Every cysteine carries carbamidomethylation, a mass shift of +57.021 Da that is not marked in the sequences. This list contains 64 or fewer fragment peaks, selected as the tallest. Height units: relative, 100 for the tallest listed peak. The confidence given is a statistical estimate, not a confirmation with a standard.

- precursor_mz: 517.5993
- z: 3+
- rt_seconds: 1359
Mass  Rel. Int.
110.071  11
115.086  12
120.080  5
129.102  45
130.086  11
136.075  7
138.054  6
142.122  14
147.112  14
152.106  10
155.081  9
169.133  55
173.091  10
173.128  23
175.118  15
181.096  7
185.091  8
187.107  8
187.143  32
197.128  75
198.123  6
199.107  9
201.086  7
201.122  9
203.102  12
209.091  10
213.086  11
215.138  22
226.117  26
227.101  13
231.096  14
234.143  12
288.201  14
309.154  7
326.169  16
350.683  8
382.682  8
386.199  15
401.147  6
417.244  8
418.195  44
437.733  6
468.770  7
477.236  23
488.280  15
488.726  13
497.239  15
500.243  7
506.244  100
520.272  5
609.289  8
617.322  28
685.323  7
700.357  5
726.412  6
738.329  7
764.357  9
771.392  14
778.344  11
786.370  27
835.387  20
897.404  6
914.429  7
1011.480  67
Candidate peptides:
1. LTEPVPQTNAHESK (prob. 0.99)
Modified residues: none | Formula: C66H107N19O24 | Precursor error: +1.6 ppm | Intensity explained: 55% | Species: Sparus aurata | Order not shown by the fragments: L1-T2, E3-V5, N9-A10, H11-E12
Labelled peaks: 147.11 = y1 +K, 234.14 = y2 +S, 500.24 = y4 +HE, 685.32 = y6 +NA, 786.37 = y7 +T, 914.43 = y8 +Q, 1011.48 = y9 +P, 506.24 = y9^2+, 215.14 = b2 +LT, 129.10 = y1-H2O, 130.09 = y1-NH3, 173.09 = y3-H2O^2+, 897.40 = y8-NH3, 497.24 = y9-H2O^2+, 197.13 = b2-H2O, 326.17 = b3-H2O, 187.14 = a2, 198.12 = internal-PQ-CO, 199.11 = internal-EP-CO, 203.10 = internal-TE-CO, 209.09 = internal-EP-H2O, 213.09 = internal-TE-H2O, 226.12 = internal-PQ, 227.10 = internal-EP, 231.10 = internal-TE, 110.07 = imm(H)

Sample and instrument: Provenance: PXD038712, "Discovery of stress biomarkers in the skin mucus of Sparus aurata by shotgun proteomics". This sample is of Sparus aurata origin. Sample details: material: skin mucus; treatment: hypoxia. Peptides were produced with trypsin as the protease. Instrument for these spectra: Q Exactive.